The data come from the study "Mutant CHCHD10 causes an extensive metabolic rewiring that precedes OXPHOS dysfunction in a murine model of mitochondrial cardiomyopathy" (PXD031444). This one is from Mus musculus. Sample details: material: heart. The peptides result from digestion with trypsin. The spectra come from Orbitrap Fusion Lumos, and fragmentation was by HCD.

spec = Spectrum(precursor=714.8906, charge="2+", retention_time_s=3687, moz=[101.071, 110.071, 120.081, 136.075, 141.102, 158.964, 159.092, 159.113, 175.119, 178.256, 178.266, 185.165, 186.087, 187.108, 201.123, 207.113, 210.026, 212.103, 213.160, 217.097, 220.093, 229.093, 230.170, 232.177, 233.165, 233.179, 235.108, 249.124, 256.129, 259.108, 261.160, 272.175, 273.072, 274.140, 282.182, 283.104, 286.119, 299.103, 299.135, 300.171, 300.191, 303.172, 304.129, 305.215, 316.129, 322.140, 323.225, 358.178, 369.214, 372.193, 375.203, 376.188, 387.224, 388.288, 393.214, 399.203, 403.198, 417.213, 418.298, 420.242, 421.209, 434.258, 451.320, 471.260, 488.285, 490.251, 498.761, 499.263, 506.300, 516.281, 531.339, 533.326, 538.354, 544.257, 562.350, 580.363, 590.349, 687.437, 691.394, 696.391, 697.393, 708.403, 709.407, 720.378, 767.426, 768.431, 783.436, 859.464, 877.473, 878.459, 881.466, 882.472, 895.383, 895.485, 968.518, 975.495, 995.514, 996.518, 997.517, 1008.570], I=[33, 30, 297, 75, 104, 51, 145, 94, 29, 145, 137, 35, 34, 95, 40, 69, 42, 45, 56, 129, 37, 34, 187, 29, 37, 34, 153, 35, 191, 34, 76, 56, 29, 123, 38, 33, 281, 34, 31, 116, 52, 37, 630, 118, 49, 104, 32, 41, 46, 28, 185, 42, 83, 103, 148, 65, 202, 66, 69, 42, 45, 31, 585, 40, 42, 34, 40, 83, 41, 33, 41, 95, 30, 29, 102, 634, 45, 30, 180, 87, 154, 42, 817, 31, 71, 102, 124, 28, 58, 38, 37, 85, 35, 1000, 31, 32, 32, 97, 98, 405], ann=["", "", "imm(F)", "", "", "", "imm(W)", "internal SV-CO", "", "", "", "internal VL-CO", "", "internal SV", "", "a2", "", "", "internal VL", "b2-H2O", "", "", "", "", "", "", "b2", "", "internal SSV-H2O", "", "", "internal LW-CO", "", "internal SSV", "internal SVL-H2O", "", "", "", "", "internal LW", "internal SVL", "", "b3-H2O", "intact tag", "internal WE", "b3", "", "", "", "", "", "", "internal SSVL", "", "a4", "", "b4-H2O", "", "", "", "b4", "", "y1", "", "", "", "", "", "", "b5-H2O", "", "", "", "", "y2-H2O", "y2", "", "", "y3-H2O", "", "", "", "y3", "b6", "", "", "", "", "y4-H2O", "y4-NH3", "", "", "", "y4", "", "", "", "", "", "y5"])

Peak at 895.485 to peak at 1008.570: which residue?
The interval measures 113.085 and matches leucine or isoleucine (L/I), residue mass 113.084.

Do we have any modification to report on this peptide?
Yes, list a TMTpro tag on K9.

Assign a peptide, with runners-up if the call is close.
{"FSSVLWEEK(tmtpro)": 0.99}

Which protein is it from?
Dehydrogenase/reductase SDR family member 4 (Dhrs4, Q99LB2), residues 220 to 228.

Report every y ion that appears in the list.
y1, y2, y3, y4 and y5.

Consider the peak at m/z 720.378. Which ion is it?
m/z 720.378, ion b6, the first 6 residues (FSSVLW), charge 1+.